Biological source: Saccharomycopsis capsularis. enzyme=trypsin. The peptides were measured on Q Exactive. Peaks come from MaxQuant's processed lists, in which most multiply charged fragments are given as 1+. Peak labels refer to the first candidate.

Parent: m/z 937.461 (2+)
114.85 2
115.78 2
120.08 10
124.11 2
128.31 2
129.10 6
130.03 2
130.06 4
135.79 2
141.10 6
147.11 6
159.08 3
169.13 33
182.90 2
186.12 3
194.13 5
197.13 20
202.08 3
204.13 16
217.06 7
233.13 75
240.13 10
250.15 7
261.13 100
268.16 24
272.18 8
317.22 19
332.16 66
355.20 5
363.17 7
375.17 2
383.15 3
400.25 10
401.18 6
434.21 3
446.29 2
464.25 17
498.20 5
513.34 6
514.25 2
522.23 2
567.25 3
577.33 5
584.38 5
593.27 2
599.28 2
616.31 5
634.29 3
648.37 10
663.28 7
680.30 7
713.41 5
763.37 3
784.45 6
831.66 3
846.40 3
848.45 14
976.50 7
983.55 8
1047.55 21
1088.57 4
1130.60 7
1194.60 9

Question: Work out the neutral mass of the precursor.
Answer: Computed: 1872.907 Da. Method: (m/z − 1.00728) × 2.

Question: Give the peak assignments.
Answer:
y1 +K	147.11
y2 +G	204.13
y3 +L	317.22
y4 +M(+15.99)	464.25
y5 +L	577.33
y6 +A	648.37
y8 +AE	848.45
y9 +Q	976.50
y10 +A	1047.55
y11 +F	1194.60
b2 +M(+15.99)L	261.13
b3 +A	332.16
b6 +SNF	680.30
y1-18	129.10
y2-18	186.12
y4-64	400.25
y5-64	513.34
y6-64	584.38
y7-64	713.41
y10-64	983.55
y14-17^2	763.37
b2-64	197.13
b3-64	268.16
b4-64	355.20
b4-18	401.18
b6-64	616.31
b6-17	663.28
a2	233.13
int AS	159.08
int SN	202.08
imm(F)	120.08

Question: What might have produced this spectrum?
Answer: M(+15.99)LASNFFAQAEALM(+15.99)LGK
Reliability: 99%
Other contenders: none

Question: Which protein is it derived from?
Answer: Glucose-6-phosphate isomerase (DASC09_046100, A0AAV5QQR8, Saccharomycopsis crataegensis), residues 434 to 450.